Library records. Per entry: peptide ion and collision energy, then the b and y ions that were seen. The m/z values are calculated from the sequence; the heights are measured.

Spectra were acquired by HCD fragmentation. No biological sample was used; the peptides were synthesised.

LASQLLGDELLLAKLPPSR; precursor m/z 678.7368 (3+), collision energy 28
<pre>
(175.119 48) <y1>
(185.128 193) <b2>
(272.160 57) <b3>
(400.219 126) <b4>
(456.257 452) <y4>
(497.824 29) <y9 2+>
(513.303 129) <b5>
(554.366 26) <y10 2+>
(569.341 126) <y5>
(618.887 39) <y11 2+>
(626.387 45) <b6>
(676.401 45) <y12 2+>
(697.436 118) <y6>
(704.912 959) <y13 2+>
(761.454 1000) <y14 2+>
(768.473 157) <y7>
(817.996 626) <y15 2+>
(881.557 59) <y8>
(882.025 110) <y16 2+>
(925.541 412) <y17 2+>
(961.060 70) <y18 2+>
(994.641 44) <y9>
</pre>

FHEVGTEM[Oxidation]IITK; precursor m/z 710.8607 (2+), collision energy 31
<pre>
(147.113 75) <y1>
(248.160 189) <y2>
(285.135 1000) <b2>
(361.245 71) <y3>
(414.177 479) <b3>
(474.200 35) <b8 2+>
(474.329 31) <y4>
(513.246 87) <b4>
(570.267 30) <b5>
(621.364 43) <y5>
(637.326 190) <y11 2+>
(671.315 26) <b6>
(800.357 56) <b7>
(851.454 21) <y7>
(908.476 208) <y8>
(947.393 88) <b8>
(1007.544 206) <y9>
(1060.477 86) <b9>
(1136.587 321) <y10>
(1173.561 33) <b10>
</pre>

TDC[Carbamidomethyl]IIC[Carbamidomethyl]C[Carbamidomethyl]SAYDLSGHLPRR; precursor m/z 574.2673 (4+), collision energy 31
<pre>
(175.119 213) <y1>
(217.082 95) <b2>
(377.113 185) <b3>
(405.219 40) <y10 3+>
(411.738 120) <y7 2+>
(468.280 480) <y8 2+>
(490.197 229) <b4>
(511.253 36) <y13 3+>
(525.794 482) <y9 2+>
(564.596 83) <y14 3+>
(602.291 75) <y15 3+>
(603.281 200) <b5>
(607.325 1000) <y10 2+>
(642.844 579) <y11 2+>
(686.360 725) <y12 2+>
(763.311 45) <b6>
(766.375 447) <y13 2+>
(846.391 191) <y14 2+>
(902.933 136) <y15 2+>
(959.475 32) <y16 2+>
(1010.374 29) <b8>
</pre>

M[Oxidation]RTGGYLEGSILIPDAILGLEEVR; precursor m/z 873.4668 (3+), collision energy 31
<pre>
(175.119 26) <y1>
(274.187 34) <y2>
(304.144 4) <b2>
(398.195 27) <b7 2+>
(403.230 22) <y3>
(462.716 78) <b8 2+>
(491.227 64) <b9 2+>
(532.273 34) <y4>
(534.743 140) <b10 2+>
(591.285 93) <b11 2+>
(606.335 149) <y11 2+>
(645.357 34) <y5>
(647.827 117) <b12 2+>
(662.877 29) <y12 2+>
(682.298 30) <b6>
(702.378 239) <y6>
(704.369 29) <b13 2+>
(795.382 61) <b7>
(815.462 162) <y7>
(845.927 18) <b16 2+>
(924.424 40) <b8>
(928.546 56) <y8>
(981.446 20) <b9>
(999.583 109) <y9>
(1068.478 110) <b10>
(1114.610 40) <y10>
(1181.562 152) <b11>
(1211.663 1000) <y11>
(1294.646 153) <b12>
(1324.747 108) <y12>
(1407.730 146) <b13>
(1437.831 57) <y13>
</pre>